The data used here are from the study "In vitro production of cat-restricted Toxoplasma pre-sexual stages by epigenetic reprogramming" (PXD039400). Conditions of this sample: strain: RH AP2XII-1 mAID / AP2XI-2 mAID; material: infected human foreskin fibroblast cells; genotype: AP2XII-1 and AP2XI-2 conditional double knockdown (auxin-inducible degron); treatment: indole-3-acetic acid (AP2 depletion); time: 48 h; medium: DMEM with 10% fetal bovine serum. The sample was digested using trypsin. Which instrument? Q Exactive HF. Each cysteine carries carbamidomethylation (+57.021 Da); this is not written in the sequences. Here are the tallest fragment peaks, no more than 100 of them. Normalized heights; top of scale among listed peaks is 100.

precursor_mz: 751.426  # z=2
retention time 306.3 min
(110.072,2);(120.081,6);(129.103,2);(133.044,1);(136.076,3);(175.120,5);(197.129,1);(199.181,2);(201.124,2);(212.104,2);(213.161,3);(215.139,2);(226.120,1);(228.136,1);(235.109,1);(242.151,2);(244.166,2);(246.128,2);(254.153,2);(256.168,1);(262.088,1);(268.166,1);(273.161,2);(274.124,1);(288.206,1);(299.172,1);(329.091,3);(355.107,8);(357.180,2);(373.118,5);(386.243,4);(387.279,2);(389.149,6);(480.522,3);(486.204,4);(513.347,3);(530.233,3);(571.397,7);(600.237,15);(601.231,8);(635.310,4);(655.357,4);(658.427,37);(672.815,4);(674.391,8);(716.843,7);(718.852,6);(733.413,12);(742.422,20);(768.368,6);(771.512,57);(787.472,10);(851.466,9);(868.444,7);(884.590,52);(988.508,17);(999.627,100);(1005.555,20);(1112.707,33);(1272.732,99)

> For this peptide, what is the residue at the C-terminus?
R, arginine.

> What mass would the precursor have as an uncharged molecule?
1500.837 Da. Working: subtract the proton mass 1.00728 from the m/z, then multiply by 2.

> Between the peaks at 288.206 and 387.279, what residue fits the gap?
The difference is 99.073, which corresponds to valine (V), residue mass 99.068.

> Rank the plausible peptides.
QTCLDILSALVLR
Estimated confidence: confident

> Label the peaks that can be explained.
mz,ion
133.044,immonium C(cam)
175.120,y1
201.124,int. LS
212.104,b2-H2O
213.161,int. LV
246.128,int. CL-CO
262.088,int. TC
274.124,int. CL
288.206,y2
373.118,b3-NH3
387.279,y3
389.149,int. CLD
486.204,b4-NH3
571.397,y5
600.237,b5-H2O
601.231,b5-NH3
658.427,y6
742.422,parent-H2O 2+
771.512,y7
884.590,y8
999.627,y9
1112.707,y10
1272.732,y11

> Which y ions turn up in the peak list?
y1, y2, y3, y5, y6, y7, y8, y9, y10 and y11.